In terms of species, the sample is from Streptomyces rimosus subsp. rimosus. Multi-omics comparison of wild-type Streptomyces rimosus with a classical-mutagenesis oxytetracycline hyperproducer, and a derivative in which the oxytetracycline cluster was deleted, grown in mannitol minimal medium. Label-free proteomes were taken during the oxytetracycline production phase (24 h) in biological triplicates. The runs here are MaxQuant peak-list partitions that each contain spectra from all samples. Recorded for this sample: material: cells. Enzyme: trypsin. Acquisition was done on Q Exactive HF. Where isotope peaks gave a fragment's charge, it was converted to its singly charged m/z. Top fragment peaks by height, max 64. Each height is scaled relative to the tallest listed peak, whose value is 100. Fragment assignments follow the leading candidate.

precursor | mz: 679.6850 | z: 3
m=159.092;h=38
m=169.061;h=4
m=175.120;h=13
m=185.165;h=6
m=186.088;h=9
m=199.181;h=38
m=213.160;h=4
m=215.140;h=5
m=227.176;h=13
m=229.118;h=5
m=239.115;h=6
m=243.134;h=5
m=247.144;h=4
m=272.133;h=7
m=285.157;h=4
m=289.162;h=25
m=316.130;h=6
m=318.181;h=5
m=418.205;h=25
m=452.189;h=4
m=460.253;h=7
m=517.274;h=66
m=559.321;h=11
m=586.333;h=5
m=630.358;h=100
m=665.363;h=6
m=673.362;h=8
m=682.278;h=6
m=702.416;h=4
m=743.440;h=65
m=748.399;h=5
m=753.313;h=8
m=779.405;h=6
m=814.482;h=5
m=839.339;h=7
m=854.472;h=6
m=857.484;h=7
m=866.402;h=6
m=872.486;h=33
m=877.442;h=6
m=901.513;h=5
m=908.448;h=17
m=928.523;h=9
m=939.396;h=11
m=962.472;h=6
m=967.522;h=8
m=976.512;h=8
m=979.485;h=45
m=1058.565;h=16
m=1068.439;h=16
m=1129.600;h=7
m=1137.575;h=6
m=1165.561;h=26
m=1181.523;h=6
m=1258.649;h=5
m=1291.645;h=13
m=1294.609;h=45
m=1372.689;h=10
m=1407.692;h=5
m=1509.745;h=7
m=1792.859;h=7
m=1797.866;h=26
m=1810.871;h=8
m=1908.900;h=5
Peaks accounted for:
y1 +R: 175.120
y2 +N: 289.162
y3 +E: 418.205
y4 +V: 517.274
y5 +L: 630.358
y6 +I: 743.440
y7 +E: 872.486
y8 +W: 1058.565
y9 +A: 1129.600
y10 +E: 1258.649
y11 +N: 1372.689
y12 +H: 1509.745
y15 +ETA: 1810.871
b2 +LI: 227.176
b6: 665.363
b7 +N: 779.405
b8 +E: 908.448
b9 +A: 979.485
b10 +W: 1165.561
b11 +E: 1294.609
b12 +I: 1407.692
y2-NH3: 272.133
y7-H2O: 854.472
y15-H2O: 1792.859
a2: 199.181
a10: 1137.575
int. LV-CO: 185.165
int. LV: 213.160
int. IE-CO: 215.140
int. VE: 229.118
int. IE: 243.134
int. WE: 316.130
int. AHNE: 452.189
imm(W): 159.092
Putative IDs:
1) LIETAHNEAWEILVENR	99%
Modified residues: none
Calculated monoisotopic mass: 2036.0327 Da
Explained intensity: 75%
Backbone bonds with an ion: 13 of 16
Order taken from the database: E3-A5